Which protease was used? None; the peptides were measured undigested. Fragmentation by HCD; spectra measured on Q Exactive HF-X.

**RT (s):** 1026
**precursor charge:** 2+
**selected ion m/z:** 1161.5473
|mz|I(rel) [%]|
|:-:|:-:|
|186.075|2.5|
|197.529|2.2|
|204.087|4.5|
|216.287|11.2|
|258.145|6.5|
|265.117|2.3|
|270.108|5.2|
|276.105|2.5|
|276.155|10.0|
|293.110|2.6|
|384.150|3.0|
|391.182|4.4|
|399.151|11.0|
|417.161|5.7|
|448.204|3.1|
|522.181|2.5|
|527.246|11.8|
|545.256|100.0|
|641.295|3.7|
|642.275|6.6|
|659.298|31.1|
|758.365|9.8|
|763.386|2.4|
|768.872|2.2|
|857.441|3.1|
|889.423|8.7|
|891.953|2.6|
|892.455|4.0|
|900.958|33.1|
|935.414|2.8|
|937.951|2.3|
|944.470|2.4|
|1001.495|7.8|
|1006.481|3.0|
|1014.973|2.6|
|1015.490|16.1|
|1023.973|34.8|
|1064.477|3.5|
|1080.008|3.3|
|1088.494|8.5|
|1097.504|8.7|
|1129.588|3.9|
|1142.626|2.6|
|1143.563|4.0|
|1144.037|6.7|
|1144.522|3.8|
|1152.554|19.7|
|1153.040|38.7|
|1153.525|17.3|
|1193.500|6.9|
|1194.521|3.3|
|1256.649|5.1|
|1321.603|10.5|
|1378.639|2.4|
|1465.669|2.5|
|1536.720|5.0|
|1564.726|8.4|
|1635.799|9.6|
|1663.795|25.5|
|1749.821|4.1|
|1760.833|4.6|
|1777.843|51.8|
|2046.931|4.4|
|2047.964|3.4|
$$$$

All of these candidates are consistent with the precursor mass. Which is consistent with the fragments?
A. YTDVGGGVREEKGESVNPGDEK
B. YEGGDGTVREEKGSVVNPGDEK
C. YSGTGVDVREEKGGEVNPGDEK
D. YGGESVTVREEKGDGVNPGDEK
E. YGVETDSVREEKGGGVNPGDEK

Answer B: YEGGDGTVREEKGSVVNPGDEK. Counting the matched b and y ions gives 16 for A, 29 for B, 16 for C, 15 for D and 15 for E.

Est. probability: 99%
Assignments:
258.145 → y2-H2O
265.117 → a2
270.108 → internal-PGD
276.155 → y2
293.110 → b2
384.150 → internal-NPGD
391.182 → y3
399.151 → internal-PGDE
448.204 → y4
522.181 → b5
527.246 → y5-H2O
545.256 → y5
641.295 → y6-H2O
642.275 → y6-NH3
659.298 → y6
758.365 → y7
763.386 → y14-H2O++
857.441 → y8
889.423 → b17++
891.953 → y17-H2O++
892.455 → y17-NH3++
900.958 → y17++
935.414 → b9
937.951 → b18++
944.470 → y9
1001.495 → y10
1006.481 → y20-H2O++
1014.973 → b20-H2O++
1015.490 → y20++
1023.973 → b20++
1064.477 → b10
1080.008 → y21++
1088.494 → b21++
1129.588 → y11
1152.554 → prec-H2O++
1153.040 → prec-NH3++
1193.500 → b11
1321.603 → b12
1378.639 → b13
1465.669 → b14
1536.720 → a15
1564.726 → b15
1635.799 → a16
1663.795 → b16
1760.833 → b17-NH3
1777.843 → b17
2046.931 → b20